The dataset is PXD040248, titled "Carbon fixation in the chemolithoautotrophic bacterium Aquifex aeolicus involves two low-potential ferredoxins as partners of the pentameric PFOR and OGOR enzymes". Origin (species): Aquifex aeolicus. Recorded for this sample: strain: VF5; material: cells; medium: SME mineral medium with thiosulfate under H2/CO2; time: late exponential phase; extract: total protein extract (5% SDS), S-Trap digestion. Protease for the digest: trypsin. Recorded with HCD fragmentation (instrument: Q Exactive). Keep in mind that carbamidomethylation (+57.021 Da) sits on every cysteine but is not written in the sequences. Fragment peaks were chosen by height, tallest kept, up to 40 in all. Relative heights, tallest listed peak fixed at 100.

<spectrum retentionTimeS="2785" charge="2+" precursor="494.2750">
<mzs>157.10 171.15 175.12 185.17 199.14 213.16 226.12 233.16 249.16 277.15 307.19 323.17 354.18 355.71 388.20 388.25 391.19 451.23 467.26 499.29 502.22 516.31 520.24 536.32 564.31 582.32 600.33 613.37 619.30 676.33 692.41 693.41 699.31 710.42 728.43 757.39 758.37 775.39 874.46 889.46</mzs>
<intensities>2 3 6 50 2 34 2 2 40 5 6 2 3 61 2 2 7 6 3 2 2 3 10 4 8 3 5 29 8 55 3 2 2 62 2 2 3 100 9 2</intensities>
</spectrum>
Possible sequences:
  IVVGVESER [very strong, 99%]
Calculated mass: 986.5397 Da | Matched intensity: 54% | Bonds covered: 7 of 8 | Protein match: UDP-glucose 6-dehydrogenase (nsd, O66443) | Taxon: Aquifex aeolicus | Neutral mass: 986.535 Da
Annotated peaks:
int(VG): 157.10
int(VV-CO): 171.15
y1: 175.12
a2: 185.17
int(VV): 199.14
b2: 213.16
y7 2+: 388.20
y3: 391.19
y4-H2O: 502.22
y4: 520.24
y5: 619.30
y6: 676.33
y7-H2O: 757.39
y7-NH3: 758.37
y7: 775.39
y8: 874.46
Looks chimeric with: YLPPQQIK (2+), giving b2 277.15, y3 388.25, y4 516.31, y5 613.37, y6 710.42